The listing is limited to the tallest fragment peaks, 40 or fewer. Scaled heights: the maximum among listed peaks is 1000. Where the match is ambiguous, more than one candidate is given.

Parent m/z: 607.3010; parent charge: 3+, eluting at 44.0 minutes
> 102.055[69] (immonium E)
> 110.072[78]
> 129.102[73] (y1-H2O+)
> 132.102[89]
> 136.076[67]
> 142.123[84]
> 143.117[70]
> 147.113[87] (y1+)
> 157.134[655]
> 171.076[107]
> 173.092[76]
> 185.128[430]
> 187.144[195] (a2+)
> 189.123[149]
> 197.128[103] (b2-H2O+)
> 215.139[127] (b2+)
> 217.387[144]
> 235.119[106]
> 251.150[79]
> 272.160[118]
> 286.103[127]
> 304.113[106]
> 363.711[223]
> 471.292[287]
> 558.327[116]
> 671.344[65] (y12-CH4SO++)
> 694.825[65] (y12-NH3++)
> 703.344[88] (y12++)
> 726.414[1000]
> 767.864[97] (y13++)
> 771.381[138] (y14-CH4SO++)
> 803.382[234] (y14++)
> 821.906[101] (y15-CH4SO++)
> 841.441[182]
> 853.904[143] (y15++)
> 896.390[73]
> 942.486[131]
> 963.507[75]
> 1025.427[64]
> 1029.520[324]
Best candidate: ITAEQEEAQRIAEM[Oxidation]GK
Posterior probability: 0.90
Modified residues: oxidation on M14
Molecular formula: C74H126N22O29S
Monoisotopic mass: 1818.8782 Da
Precursor error: +1.6 ppm
Matched intensity: 24%
Stretches of unproven order: Q5-G15

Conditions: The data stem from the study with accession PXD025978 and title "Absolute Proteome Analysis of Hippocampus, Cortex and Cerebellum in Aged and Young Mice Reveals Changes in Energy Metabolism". This sample is of Mus musculus origin. The sample: strain: C57BL/10J; extract: SDS lysate, MED FASP LysC and trypsin digest. enzyme=trypsin. These are HCD spectra acquired on Q Exactive HF.